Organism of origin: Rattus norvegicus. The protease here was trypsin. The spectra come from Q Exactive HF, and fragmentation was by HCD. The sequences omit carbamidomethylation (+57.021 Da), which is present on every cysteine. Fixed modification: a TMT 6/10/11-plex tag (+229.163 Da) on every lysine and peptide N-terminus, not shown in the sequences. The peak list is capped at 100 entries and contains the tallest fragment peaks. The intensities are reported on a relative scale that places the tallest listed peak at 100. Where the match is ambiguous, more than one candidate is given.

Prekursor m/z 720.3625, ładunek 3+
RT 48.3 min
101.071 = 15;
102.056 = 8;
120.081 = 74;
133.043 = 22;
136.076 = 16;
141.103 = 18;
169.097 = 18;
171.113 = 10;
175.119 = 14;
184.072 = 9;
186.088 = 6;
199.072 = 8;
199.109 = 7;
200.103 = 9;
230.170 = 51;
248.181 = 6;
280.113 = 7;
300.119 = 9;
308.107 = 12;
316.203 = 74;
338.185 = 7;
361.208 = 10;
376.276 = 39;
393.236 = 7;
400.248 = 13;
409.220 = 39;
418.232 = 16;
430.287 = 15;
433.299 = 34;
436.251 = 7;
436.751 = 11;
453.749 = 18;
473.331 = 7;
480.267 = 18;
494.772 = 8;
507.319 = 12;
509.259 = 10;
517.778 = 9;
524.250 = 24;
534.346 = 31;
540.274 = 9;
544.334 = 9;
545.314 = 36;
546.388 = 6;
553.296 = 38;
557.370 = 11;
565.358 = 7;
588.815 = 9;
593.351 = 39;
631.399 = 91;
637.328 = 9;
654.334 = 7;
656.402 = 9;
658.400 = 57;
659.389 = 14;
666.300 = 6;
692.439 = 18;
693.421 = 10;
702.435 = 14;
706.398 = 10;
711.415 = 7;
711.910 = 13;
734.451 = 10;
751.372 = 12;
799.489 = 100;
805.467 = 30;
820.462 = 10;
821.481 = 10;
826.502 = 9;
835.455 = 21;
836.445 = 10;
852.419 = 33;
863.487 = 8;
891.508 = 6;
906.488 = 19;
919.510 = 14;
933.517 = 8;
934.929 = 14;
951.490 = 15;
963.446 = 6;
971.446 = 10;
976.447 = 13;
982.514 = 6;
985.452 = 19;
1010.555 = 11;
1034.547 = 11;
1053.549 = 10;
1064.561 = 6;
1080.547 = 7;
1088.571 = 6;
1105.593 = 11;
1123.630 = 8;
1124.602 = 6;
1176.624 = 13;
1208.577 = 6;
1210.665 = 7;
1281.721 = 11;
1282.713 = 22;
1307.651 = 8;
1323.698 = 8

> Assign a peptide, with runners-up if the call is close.
SLDLFNCEVTNLN[+0.9840]AYR
How sure: confident

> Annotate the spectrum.
imm(E) 102.056
imm(F) 120.081
imm(C(cam)) 133.043
imm(Y) 136.076
y1+ 175.119
tag ion 230.170
y2+ 338.185
y3+ 409.220
b2+ 430.287
y4+ 524.250
b3+ 545.314
y5+ 637.328
b4+ 658.400
y6+ 751.372
b5+ 805.467
y7+ 852.419
b6+ 919.510
y8+ 951.490
b8+ 1208.577
b9+ 1307.651

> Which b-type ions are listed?
b2, b3, b4, b5, b6, b8 and b9.

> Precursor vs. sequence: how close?
Using the theoretical m/z of 720.3595, one obtains an error of +4.1 ppm.